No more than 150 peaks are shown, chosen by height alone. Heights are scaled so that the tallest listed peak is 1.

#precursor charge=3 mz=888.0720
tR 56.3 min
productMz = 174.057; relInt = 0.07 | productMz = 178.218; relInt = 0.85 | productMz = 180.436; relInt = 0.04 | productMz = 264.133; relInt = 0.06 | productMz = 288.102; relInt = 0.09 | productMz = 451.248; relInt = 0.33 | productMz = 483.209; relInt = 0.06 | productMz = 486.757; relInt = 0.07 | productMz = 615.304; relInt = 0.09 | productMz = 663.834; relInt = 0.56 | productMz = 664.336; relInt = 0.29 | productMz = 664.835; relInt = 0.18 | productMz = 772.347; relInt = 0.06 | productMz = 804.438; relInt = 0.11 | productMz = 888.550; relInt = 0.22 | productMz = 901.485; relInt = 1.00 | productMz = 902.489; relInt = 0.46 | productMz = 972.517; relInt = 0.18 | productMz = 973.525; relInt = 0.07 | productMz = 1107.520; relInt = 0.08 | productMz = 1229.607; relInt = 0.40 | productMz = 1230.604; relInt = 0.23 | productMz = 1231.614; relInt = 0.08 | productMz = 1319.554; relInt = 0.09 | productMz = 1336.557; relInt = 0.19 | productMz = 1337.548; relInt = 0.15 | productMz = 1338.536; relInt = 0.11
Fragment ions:
| m/z | ion |
|---|---|
| 901.485 | b7 |
| 451.248 | b7++ |
| 972.517 | b8 +A |
| 486.757 | b8++ |
| 1107.520 | b20++ |
| 902.489 | b7 isotope |
| 973.525 | b8 isotope |
Candidate peptides: {"WVKAMERAASGWSPSWPNDGDLSD": "60%"}
Observed mass: 2661.194 Da

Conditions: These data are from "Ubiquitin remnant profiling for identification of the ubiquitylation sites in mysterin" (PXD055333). The sample comes from Homo sapiens. Experimental condition: strain: HEK293T; material: cells; genotype: mysterin RING finger and RZ finger mutant (H4014N/H4509A) overexpression; extract: K-ε-GG ubiquitin remnant peptide enrichment. Digested with trypsin. Acquisition details: instrument Orbitrap Fusion Lumos, fragmentation HCD.